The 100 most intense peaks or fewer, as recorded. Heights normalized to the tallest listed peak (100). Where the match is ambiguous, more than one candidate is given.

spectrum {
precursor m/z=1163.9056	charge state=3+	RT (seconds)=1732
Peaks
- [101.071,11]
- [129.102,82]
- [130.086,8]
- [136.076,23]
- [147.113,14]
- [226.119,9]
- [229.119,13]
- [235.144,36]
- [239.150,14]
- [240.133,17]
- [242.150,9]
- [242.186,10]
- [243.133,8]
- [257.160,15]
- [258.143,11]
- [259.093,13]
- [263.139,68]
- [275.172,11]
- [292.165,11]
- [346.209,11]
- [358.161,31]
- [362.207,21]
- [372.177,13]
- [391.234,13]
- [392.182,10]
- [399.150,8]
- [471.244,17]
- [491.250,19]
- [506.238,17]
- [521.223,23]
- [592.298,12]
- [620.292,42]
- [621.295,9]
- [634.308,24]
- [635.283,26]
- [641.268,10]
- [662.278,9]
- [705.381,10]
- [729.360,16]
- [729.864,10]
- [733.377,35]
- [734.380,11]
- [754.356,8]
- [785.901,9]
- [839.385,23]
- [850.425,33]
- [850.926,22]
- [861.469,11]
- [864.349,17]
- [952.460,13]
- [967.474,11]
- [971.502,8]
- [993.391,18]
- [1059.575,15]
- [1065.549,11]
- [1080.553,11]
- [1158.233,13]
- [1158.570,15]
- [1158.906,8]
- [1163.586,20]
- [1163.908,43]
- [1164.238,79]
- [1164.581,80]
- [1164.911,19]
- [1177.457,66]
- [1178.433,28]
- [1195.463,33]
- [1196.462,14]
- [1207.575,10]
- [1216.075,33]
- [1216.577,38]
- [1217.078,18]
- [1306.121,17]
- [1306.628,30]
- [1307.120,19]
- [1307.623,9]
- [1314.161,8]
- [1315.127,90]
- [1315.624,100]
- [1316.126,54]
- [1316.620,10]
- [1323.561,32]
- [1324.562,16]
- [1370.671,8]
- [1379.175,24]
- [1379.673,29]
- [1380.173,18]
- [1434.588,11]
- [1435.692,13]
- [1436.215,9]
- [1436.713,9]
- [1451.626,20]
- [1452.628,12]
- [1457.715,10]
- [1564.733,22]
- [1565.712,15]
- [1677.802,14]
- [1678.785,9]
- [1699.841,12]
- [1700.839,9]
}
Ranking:
* VYVEELKPTPEGDLEILLQKW[Oxidation]ENDEC[Carbamidomethyl]AQK, 75%
Assigned peaks: 101.071: imm. Q; 129.102: y1-H2O+; 130.086: y1-NH3+; 136.076: imm. Y; 147.113: y1+; 229.119: internal VE; 235.144: a2+; 242.150: internal LQ; 242.186: internal LK; 243.133: internal EL; 257.160: y2-H2O+; 258.143: y2-NH3+; 259.093: internal EE; 263.139: b2+; 275.172: y2+; 346.209: y3+; 358.161: internal VEE; 362.207: b3+; 372.177: internal EEL; 392.182: internal YVE; 399.150: internal PEGD; 471.244: internal VEEL; 491.250: b4+; 506.238: y4+; 521.223: internal YVEE; 592.298: a5+; 620.292: b5+; 621.295: b5+ iso1; 635.283: y5+; 662.278: y10++; 705.381: a6+; 729.360: b13++; 729.864: b13++ iso1; 733.377: b6+; 734.380: b6+ iso1; 785.901: b14++; 850.425: b15++; 850.926: b15++ iso1; 861.469: b7+; 864.349: y7+; 993.391: y8+; 1059.575: b9+; 1163.908: p+++; 1164.238: p+++ iso1; 1164.581: p+++ iso2; 1164.911: p+++ iso3; 1177.457: y9-H2O+; 1178.433: y9-NH3+; 1195.463: y9+; 1196.462: y9+ iso1; 1207.575: y20-NH3++; 1216.075: y20++; 1216.577: y20++ iso1; 1217.078: y20++ iso2; 1306.121: y22-H2O++; 1306.628: y22-NH3++; 1307.120: y22-NH3++ iso1; 1307.623: y22-NH3++ iso2; 1315.127: y22++; 1315.624: y22++ iso1; 1316.126: y22++ iso2; 1316.620: y22++ iso3; 1323.561: y10+; 1324.562: y10+ iso1; 1379.175: y23++; 1379.673: y23++ iso1; 1380.173: y23++ iso2; 1434.588: y11-NH3+; 1451.626: y11+; 1452.628: y11+ iso1; 1457.715: b13+; 1677.802: y13+; 1699.841: b15+; 1700.839: b15+ iso1

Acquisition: Protease: trypsin. Spectra from Orbitrap Exploris 480.